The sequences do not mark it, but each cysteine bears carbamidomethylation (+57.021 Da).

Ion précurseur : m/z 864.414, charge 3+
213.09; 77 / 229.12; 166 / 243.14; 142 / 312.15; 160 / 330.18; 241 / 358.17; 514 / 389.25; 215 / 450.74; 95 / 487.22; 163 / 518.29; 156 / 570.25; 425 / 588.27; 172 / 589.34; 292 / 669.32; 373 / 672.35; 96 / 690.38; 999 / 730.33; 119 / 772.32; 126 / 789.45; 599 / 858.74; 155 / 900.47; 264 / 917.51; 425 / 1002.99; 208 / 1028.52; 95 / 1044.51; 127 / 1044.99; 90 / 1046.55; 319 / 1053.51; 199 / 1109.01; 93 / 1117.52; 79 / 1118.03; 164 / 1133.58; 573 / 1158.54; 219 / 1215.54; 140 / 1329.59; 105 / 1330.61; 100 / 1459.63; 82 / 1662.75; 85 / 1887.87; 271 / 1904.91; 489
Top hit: [Gln->pyro-Glu]-QFVETVNKNDGNESEQVTAENKK [99%]
Calculated mass: 2590.2147 Da; Intensity explained: 83%; Cleavages seen: 15 of 22; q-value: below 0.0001; Precursor neutral mass: 2590.220 Da; Residues the ladder does not order: Q1-V3, N7-K8, N9-D10, G11-N12, N21-K23
Annotation: y3 (389.25), y4 (518.29), y5 (589.34), y6 (690.38), y7 (789.45), y8 (917.51), y9 (1046.55), y10 (1133.58), y15 (1662.75), y17 (1904.91), y20 2+ (1117.52), b3 (358.17), b4 (487.22), b5 (588.27), b10 (1158.54), b12 (1329.59), y8-NH3 (900.47), y8-NH3 2+ (450.74), y9-H2O (1028.52), y17-NH3 (1887.87), y19-NH3 2+ (1044.51), y20-NH3 2+ (1109.01), b5-H2O (570.25), b6-H2O (669.32), a3 (330.18), p-NH3 3+ (858.74), internal-VE (229.12), internal-NK (243.14)

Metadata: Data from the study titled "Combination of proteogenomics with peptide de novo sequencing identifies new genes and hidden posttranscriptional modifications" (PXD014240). Sample organism: Sordaria macrospora. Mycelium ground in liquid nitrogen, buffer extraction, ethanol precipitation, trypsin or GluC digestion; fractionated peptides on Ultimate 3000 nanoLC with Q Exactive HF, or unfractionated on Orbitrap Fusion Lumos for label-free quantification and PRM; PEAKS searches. Protein cleavage by trypsin.